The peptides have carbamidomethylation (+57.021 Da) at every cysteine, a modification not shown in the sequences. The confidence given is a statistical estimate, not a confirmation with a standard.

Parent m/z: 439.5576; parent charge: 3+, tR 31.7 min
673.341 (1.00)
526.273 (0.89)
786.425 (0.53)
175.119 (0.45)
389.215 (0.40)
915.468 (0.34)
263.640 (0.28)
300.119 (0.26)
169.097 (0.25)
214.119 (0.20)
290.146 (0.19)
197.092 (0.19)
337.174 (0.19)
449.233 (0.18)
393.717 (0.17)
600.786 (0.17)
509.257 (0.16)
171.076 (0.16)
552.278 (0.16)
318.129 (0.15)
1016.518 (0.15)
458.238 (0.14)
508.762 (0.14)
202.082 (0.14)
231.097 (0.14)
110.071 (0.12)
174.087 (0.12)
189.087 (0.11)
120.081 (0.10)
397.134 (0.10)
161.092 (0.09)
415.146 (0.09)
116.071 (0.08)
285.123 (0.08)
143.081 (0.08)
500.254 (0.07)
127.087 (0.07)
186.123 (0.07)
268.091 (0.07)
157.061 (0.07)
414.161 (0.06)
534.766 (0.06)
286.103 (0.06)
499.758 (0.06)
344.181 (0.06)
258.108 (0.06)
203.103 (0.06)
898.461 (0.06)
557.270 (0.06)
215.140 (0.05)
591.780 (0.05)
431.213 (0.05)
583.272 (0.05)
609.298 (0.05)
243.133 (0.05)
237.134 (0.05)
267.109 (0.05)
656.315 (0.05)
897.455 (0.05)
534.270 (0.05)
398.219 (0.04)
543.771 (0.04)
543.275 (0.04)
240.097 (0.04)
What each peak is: {"y1 +R": 175.12, "y2 +D": 290.15, "y3 +V": 389.22, "y4 +H": 526.27, "y4^2": 263.64, "y5 +F": 673.34, "y5^2": 337.17, "y6 +L": 786.43, "y6^2": 393.72, "y7 +E": 915.47, "y7^2": 458.24, "y8 +T": 1016.52, "y8^2": 508.76, "y9^2 +S": 552.28, "y10^2 +N": 609.30, "b2 +VN": 214.12, "y5-NH3": 656.32, "y7-H2O": 897.46, "y7-H2O^2": 449.23, "y8-H2O^2": 499.76, "y8-NH3^2": 500.25, "y9-H2O^2": 543.28, "y10-NH3^2": 600.79, "b2-NH3": 197.09, "a2": 186.12, "int ST-CO": 161.09, "int ST-H2O": 171.08, "int NS-CO": 174.09, "int ST": 189.09, "int NS": 202.08, "int TE-CO": 203.10, "int EL-CO": 215.14, "int TE": 231.10, "int HV": 237.13, "int EL": 243.13, "int STE-H2O": 300.12, "int STE": 318.13, "int TEL": 344.18, "int LFH": 398.22, "int STEL": 431.21, "imm. H": 110.07, "imm. F": 120.08, "y9-H2O^2 isotope": 543.77}
Candidate: VNSTELFHVDR
Probability: 0.99
Formula: C57H89N17O19
Cleavages seen: 10 of 10
Observed mass: 1315.651 Da
Residues the ladder does not order: none

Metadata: The sample: run type: standard. Peptides were fragmented with HCD. These are synthetic peptides, not a digest.